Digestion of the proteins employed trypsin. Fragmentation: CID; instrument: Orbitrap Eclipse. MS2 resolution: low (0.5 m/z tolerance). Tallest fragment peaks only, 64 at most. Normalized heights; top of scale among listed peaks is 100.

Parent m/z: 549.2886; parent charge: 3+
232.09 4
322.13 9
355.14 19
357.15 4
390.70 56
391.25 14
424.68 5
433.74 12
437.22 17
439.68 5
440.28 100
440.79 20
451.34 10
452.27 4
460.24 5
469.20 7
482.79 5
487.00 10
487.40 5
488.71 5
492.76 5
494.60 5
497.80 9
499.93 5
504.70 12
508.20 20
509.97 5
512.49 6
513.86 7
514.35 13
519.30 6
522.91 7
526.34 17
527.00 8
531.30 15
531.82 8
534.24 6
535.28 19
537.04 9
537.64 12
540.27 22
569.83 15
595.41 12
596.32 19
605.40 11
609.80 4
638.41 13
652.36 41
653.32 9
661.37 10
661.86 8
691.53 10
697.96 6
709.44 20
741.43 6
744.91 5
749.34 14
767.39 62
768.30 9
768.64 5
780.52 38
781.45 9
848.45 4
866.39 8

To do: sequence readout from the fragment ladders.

Converting the precursor at m/z 549.2886 (3+) to neutral mass gives 1644.844 Da.

y-ion ladder, read starting at the C-terminus, from H2O plus a proton (19.018):
y2 322.13: +303.11 = a gap consistent with F + R, or M(+15.99) + R
y3 437.22: +115.09 = D
y4 508.20: +70.98 = A
y5 595.41: +87.21 = S
y6 652.36: +56.95 = G
y7 767.39: +115.03 = D
y8 866.39: +99.00 = V
What is left from the last y ion to MH+: 779.46 = an unread stretch

b series, read from the N-terminus, starting from a proton (1.007):
b ion 638.41: +637.40 = a gap consistent with F + W, or M(+15.99) + W, after taking off the terminal +304.21
b ion 709.44: +71.03 = A
b ion 780.52: +71.08 = A

From these steps alone: (637.40 Da)AAVDGSAD(303.11 Da).

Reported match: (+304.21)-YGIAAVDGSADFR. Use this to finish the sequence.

(+304.21)-YGI weighs 637.376, for the gap of 637.40.
FR weighs 303.170, for the gap of 303.11.
The peptide's calculated mass is 1644.843 Da.

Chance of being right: 0.99
Assigned peaks:
440.28  a1+ or b6++
767.39  y7+
390.70  b5++
652.36  y6+
780.52  b5+
709.44  b4+
508.20  y4+
596.32  b10-H2O++
526.34  b8++
437.22  y3+
569.83  b9++
749.34  y7-H2O+
638.41  b3+
595.41  y5+
433.74  y8++
504.70  y10++
605.40  b10++
691.53  b4-H2O+
322.13  y2+
497.80  b7++
653.32  y6+ 13C
768.30  y7+ 13C
781.45  b5+ 13C
866.39  y8+
469.20  y9++
848.45  y8-H2O+